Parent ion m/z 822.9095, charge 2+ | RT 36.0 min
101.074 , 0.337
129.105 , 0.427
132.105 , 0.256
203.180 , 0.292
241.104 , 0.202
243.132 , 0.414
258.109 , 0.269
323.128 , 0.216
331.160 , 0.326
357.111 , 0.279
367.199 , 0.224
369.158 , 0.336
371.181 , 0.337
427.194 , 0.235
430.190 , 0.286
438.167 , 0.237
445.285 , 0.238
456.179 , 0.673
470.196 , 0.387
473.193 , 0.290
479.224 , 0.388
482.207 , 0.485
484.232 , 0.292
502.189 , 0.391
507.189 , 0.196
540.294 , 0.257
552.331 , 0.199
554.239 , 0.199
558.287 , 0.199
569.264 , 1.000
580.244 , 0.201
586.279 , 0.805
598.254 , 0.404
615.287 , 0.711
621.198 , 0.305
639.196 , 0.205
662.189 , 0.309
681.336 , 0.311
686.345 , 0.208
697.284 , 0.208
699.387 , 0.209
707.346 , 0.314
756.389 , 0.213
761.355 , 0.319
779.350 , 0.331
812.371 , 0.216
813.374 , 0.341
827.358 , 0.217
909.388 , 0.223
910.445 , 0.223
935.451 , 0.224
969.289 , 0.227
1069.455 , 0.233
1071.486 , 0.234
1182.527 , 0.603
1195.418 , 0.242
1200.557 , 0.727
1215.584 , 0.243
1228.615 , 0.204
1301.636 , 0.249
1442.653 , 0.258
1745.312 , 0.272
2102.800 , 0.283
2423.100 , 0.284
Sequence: INSDGVLDEQELEAL
Assignment confidence: 0.99
Other contenders: none close
Molecular formula: C69H113N17O29
Monoisotopic mass: 1643.7890 Da
Share of listed intensity explained: 29%
Bond coverage: 7 of 14
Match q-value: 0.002
From protein: Nucleobindin-1 (NUCB1, Q02818)
Taxon: Homo sapiens
Order not shown by the fragments: I1-D4, G5-V6, D8-Q10, L12-E13
Assigned peaks: 132.105 y1, 1215.584 y11, 430.190 b4, 586.279 b6, 699.387 b7, 1071.486 b10, 1200.557 b11, 1442.653 b13, 813.374 y7-H2O, 470.196 b5-NH3, 569.264 b6-NH3, 681.336 b7-H2O, 1182.527 b11-H2O, 558.287 a6

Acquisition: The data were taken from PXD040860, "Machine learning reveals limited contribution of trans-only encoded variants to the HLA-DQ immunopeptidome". The specimen is from Homo sapiens. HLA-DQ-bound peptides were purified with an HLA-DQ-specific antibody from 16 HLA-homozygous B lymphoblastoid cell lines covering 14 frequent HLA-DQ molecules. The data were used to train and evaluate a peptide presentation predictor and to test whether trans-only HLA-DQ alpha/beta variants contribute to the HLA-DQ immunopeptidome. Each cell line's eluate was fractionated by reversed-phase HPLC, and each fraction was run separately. The sample: run type: fraction series; strain: IHW09063; material: HLA-homozygous B lymphoblastoid cells; medium: RPMI with 15% fetal bovine serum and sodium pyruvate; extract: HLA-DQ-bound peptides (SPVL3 antibody affinity eluate); fraction: RP-HPLC fraction 24. There was no protease digestion in this experiment. Data were collected on TripleTOF 5600.